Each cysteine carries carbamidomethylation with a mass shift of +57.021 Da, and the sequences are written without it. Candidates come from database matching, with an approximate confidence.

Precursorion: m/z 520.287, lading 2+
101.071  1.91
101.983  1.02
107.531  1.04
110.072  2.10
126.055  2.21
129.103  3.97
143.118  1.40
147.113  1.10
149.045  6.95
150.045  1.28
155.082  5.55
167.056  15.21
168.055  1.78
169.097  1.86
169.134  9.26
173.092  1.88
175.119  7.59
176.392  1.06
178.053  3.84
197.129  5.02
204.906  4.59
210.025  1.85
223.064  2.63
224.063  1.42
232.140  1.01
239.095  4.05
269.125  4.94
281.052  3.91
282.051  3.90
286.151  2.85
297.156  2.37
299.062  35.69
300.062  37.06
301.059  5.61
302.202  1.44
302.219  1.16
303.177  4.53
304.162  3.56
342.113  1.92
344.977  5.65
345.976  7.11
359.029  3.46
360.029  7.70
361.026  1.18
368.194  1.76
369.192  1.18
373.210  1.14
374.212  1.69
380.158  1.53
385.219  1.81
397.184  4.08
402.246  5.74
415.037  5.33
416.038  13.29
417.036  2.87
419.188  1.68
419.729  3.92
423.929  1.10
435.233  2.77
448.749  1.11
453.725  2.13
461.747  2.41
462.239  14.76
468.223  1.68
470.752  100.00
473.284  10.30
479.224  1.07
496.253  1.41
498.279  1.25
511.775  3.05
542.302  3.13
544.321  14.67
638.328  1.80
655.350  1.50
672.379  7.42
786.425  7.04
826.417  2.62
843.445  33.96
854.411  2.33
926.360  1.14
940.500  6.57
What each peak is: y1 +R at 175.12, y2 +Q at 303.18, y3 +V at 402.25, y4 +A at 473.28, y5 +A at 544.32, y6 +Q at 672.38, y7 +N at 786.43, y8 +G at 843.45, y9 +P at 940.50, y9 2+ at 470.75, b2 +VP at 197.13, b4 +GN at 368.19, b5 +Q at 496.25, b7 +AA at 638.33, y2-NH3 at 286.15, y3-NH3 at 385.22, y6-NH3 at 655.35, y8-NH3 at 826.42, y9-NH3 2+ at 462.24, b5-NH3 at 479.22, a2 at 169.13, p-NH3 2+ at 511.78, PG internal at 155.08, PGN internal at 269.13, PGNQ internal at 397.18, PGNQA internal at 468.22, imm Q at 101.07
Call: VPGNQAAVQR
Posterior probability: 99%
Mods: none | Chemical formula: C43H74N16O14 | Calculated monoisotopic mass: 1038.5570 Da | Explained intensity: 53% | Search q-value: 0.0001 | Source protein: Chromodomain-helicase-DNA-binding protein 8 (CHD8, Q9HCK8) | Position in protein: 228-237 | Taxon: Homo sapiens | Measured neutral mass: 1038.559 Da | Residues the ladder does not order: none

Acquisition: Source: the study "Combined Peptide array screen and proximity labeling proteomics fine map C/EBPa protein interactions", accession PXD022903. The analysed material came from Homo sapiens. The sample: strain: NB4; material: cells; extract: neutravidin pulldown of biotinylated proteins; method: BioID, label-free DDA, Q Exactive HF-X. Protease used: trypsin. The method of fragmentation was HCD.